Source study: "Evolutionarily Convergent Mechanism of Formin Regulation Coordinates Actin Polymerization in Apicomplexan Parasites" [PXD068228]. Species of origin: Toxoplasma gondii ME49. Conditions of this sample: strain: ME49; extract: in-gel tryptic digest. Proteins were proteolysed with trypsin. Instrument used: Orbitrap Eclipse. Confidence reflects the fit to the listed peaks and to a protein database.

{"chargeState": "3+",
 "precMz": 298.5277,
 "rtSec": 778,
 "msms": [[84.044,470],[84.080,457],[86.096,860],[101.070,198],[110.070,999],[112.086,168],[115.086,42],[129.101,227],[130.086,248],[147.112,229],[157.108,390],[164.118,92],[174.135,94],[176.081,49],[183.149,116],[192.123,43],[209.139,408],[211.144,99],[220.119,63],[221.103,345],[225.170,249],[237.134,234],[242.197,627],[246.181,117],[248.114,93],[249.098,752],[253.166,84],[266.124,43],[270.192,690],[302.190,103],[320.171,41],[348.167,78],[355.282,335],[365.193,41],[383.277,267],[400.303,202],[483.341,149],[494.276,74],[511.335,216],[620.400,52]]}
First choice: RLLQHVK
Probability correct: 95%
Mods: none
Calculated mass: 892.5607 Da
Intensity explained: 72%
Bond coverage: 5 of 6
Order not shown by the fragments: R1-L2
Fragment ions:
  84.044 Imm-Q-NH3
  84.080 Imm-K-NH3
  86.096 Imm-L/I
  101.070 Imm-Q
  110.070 Imm-H
  112.086 Imm-R-NH3
  129.101 y1-H2O
  130.086 y1-NH3
  147.112 y1
  192.123 y3 2+
  209.139 internal HV-CO
  237.134 internal HV
  242.197 a2
  246.181 y2
  253.166 b2-NH3
  266.124 internal QH
  270.192 b2
  355.282 a3
  365.193 internal QHV
  383.277 b3
  483.341 a4
  494.276 y4-NH3
  511.335 b4